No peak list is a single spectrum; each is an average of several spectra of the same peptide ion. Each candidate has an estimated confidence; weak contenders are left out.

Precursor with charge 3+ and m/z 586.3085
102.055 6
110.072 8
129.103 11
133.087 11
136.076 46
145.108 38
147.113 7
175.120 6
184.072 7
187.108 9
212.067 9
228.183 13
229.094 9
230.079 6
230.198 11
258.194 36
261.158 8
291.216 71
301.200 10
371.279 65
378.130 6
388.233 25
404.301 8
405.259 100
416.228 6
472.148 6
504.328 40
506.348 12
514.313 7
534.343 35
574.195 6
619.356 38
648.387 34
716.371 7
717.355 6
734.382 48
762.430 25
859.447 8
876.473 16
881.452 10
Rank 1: (itraq4)-IIYNNNFDDVNK(itraq4) (confidence 0.99)
Modified residues: an iTRAQ 4-plex tag on the N-terminus and an iTRAQ 4-plex tag on K12
Calculated mass: 1755.9035 Da
Bond coverage: 11 of 11
Protein: Aminopeptidase P (APP, A0A144A2H0)
Protein positions: 269-280
Taxon: Plasmodium falciparum
Order taken from the database: none
What each peak is:
ion	m/z
immonium Y	136.076
intact tag	145.108
NN internal	229.094
a1	230.198
b1	258.194
y1	291.216
b2	371.279
FDD internal	378.130
y2-NH3	388.233
y2	405.259
y3	504.328
a3	506.348
b3	534.343
y4	619.356
b4	648.387
y5-H2O	716.371
y5-NH3	717.355
y5	734.382
b5	762.430
b6-NH3	859.447
b6	876.473
y6	881.452

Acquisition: The sample is from Plasmodium falciparum. The fragmentation method was HCD.